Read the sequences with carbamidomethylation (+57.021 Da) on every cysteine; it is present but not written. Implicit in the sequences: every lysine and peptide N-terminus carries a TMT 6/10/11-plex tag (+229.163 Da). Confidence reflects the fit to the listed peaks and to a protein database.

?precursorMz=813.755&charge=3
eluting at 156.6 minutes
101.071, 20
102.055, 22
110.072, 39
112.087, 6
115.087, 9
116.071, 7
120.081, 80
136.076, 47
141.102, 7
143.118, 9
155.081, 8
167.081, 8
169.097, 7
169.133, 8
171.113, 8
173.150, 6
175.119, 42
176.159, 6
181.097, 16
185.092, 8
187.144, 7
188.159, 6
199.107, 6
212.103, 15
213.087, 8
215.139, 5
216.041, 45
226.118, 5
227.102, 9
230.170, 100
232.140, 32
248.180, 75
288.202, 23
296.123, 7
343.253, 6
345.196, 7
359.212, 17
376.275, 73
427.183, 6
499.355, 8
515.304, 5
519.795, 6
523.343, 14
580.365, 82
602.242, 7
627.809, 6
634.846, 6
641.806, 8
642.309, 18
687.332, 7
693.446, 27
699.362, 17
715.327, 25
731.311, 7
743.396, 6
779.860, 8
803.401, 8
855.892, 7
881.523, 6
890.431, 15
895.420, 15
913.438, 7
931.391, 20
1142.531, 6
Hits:
  IRPGEY[+79.9663]EQFESTIGFK (secure, 99%)
Share of listed intensity explained: 52%
Taxon: Mus musculus
Measured neutral mass: 2438.243 Da
Order not fixed by the main ion series: P3-Q8, S11-T12
Interpreted peaks: 101.071 (immonium Q) | 102.055 (immonium E) | 112.087 (immonium R-NH3) | 120.081 (immonium F) | 136.076 (immonium Y) | 216.041 (immonium Y(ph)) | 230.170 (cleaved tag) | 343.253 (b1) | 376.275 (y1) | 499.355 (b2) | 523.343 (y2) | 580.365 (y3) | 634.846 (y9-NH3^2) | 641.806 (b8^2) | 693.446 (y4) | 699.362 (y10-NH3^2) | 715.327 (b9^2) | 779.860 (b10^2) | 881.523 (y6)

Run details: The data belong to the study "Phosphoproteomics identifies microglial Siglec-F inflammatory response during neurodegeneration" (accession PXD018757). Sample: Mus musculus. Conditions of this sample: method: TMT labelled, phosphopeptide enrichment, LC-MS/MS; extract: phosphotyrosine enrichment. Digestion: trypsin. Spectra were acquired by HCD fragmentation.